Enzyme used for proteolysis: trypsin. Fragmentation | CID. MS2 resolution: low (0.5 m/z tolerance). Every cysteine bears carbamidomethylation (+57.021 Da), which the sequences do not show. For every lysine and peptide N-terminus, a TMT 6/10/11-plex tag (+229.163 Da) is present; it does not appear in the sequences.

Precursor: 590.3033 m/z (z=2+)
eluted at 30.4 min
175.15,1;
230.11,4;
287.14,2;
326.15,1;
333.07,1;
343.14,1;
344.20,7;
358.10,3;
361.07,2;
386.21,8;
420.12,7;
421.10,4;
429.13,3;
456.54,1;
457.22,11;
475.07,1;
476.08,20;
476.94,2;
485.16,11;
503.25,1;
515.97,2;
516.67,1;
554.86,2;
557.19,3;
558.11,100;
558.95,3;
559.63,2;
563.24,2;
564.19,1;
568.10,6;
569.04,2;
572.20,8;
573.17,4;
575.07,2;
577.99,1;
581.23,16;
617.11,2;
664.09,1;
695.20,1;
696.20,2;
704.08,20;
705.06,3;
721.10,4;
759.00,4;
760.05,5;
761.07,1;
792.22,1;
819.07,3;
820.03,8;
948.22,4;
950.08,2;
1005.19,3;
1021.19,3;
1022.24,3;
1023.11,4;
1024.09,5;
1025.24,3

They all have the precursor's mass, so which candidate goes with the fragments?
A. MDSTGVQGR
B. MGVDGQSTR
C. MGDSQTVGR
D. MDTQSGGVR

MDSTGVQGR, choice A. The b and y ions that match come to 14 for A, 4 for B, 5 for C and 9 for D.

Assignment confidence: high
Ion assignments: 230.11 [y4++], 361.07 [b1], 476.08 [b2], 476.94 [b2 iso1], 581.23 [parent-H2O++], 704.08 [y7], 705.06 [y7 iso1], 721.10 [b5], 819.07 [y8], 820.03 [b6], 948.22 [b7], 1005.19 [b8]